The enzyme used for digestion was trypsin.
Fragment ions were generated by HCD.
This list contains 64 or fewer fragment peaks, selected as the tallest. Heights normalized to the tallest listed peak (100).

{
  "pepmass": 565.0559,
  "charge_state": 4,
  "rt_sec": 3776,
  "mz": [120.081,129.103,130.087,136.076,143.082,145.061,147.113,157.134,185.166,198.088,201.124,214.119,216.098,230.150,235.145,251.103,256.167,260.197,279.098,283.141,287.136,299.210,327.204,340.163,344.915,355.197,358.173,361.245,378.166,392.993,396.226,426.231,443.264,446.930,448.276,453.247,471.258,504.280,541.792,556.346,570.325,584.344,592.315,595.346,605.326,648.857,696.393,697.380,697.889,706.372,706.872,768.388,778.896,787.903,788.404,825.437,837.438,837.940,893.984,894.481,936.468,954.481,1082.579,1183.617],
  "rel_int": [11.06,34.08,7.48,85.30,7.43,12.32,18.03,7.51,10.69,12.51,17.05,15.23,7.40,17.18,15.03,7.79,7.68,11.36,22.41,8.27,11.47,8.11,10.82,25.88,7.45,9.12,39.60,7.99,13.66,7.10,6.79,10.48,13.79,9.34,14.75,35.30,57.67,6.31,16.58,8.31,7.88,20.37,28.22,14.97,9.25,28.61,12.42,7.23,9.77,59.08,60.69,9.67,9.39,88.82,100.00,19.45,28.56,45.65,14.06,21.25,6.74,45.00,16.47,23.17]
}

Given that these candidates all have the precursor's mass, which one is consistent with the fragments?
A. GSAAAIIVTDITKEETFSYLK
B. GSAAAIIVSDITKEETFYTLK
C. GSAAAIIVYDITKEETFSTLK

Answer: C
The counts of b and y ions that match are 11 for A, 12 for B and 23 for C.

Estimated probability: 99%
Peaks accounted for: y1 = 147.113, y2 = 260.197, y3 = 361.245, y4 = 448.276, y5 = 595.346, y6 = 696.393, y7 = 825.437, y8 = 954.481, y9 = 1082.579, y9++ = 541.792, y10 = 1183.617, y10++ = 592.315, y11++ = 648.857, y12++ = 706.372, y13++ = 787.903, y14++ = 837.438, y15++ = 893.984, b2 = 145.061, b3 = 216.098, b4 = 287.136, b5 = 358.173, b6 = 471.258, b7 = 584.344, y1-H2O = 129.103, y1-NH3 = 130.087, y8-H2O = 936.468, y13-H2O++ = 778.896, b3-H2O = 198.088, b5-H2O = 340.163, b6-H2O = 453.247, a6 = 443.264, a7 = 556.346, int AA = 143.082, int AAA = 214.119, int TK = 230.150, int YD-CO = 251.103, int AAI = 256.167, int YD = 279.098, int AAAI = 327.204, int VYD = 378.166, imm. F = 120.081, imm. Y = 136.076, y12++ iso1 = 706.872, y13++ iso1 = 788.404, y14++ iso1 = 837.940, y15++ iso1 = 894.481